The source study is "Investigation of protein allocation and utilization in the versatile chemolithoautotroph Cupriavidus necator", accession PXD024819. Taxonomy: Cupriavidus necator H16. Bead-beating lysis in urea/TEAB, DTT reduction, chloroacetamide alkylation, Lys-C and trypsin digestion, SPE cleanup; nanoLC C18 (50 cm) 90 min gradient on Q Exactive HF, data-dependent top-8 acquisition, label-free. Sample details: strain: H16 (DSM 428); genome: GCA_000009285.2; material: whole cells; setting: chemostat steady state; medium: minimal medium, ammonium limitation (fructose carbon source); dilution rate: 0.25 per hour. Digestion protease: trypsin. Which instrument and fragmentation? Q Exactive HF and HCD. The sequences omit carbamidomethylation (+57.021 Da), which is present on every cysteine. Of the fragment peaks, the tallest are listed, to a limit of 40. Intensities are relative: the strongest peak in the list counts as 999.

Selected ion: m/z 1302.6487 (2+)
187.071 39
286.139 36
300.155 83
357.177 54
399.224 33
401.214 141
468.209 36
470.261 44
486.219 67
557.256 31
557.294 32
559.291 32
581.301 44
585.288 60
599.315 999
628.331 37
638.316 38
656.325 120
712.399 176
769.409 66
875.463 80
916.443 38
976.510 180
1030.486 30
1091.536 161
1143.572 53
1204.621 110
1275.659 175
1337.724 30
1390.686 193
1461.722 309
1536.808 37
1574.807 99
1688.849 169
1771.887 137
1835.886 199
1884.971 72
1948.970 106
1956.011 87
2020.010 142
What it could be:
1. GELGEVAIM(+15.99)NLADALDTYIPTPER (0.99)
Modified residues: oxidation on M9; Theoretical neutral mass: 2603.2789 Da; Mass error: +1.5 ppm; Bond coverage: 19 of 23; Source protein: Elongation factor Tu (tuf1, Q0K5Z9); Protein's organism: Cupriavidus necator; Precursor neutral mass: 2603.283 Da; Order not fixed by the main ion series: G1-E2, P20-T21, P22-R24
Annotation: 187.07: b2, 286.14: int. GEV, 300.16: b3, 357.18: b4, 399.22: int. LGEV, 401.21: y3, 468.21: b5-H2O, 486.22: b5, 557.29: a6, 581.30: y5-H2O, 585.29: b6, 599.32: y5, 628.33: a7, 638.32: b7-H2O, 656.33: b7, 712.40: y6, 769.41: b8, 875.46: y7, 916.44: b9, 976.51: y8, 1030.49: b10, 1091.54: y9, 1143.57: b11, 1204.62: y10, 1275.66: y11, 1390.69: y12, 1461.72: y13, 1574.81: y14, 1688.85: y15, 1771.89: y16-CH4SO, 1835.89: y16, 1884.97: y17-CH4SO, 1948.97: y17, 1956.01: y18-CH4SO, 2020.01: y18